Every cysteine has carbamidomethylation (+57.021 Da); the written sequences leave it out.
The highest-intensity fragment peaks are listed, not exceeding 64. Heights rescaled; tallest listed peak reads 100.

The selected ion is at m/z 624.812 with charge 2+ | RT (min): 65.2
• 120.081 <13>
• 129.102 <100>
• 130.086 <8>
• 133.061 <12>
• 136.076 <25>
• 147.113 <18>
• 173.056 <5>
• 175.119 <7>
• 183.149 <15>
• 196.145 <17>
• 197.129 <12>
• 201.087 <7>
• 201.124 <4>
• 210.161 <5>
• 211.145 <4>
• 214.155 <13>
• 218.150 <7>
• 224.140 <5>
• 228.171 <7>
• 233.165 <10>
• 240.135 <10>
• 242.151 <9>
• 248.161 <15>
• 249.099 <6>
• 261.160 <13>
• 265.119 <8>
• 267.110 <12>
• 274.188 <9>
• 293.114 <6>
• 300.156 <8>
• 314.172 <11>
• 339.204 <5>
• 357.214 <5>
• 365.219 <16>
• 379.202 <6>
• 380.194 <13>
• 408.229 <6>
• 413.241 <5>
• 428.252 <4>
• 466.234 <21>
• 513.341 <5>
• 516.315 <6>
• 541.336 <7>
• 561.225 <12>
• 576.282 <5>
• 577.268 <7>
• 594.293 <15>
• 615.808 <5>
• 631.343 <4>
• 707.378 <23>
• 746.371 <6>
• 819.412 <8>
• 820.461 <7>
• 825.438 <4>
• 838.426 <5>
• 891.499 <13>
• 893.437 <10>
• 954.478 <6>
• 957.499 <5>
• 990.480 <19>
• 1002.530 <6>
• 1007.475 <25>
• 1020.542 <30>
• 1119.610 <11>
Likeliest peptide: QLGMTRPAFGGN (0.65)
Measured neutral mass: 1247.609 Da
Matched peaks: immonium F at 120.081; y1 at 133.061; y2-NH3 at 173.056; a2 at 214.155; b2-H2O at 224.140; b2 at 242.151; prec-H2O++ at 615.808; y8 at 819.412; b8-NH3 at 838.426; b9 at 1002.530; y10 at 1007.475

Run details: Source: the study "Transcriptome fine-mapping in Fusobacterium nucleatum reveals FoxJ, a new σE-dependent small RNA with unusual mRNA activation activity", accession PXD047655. Organism of origin: Fusobacterium nucleatum subsp. nucleatum ATCC 23726. Sample details: strain: ATCC 23726; material: cells; genome: NZ_CP028109.1. The peptides come from proteins digested with trypsin. The measurements used Orbitrap Fusion as the mass spectrometer and HCD for fragmentation.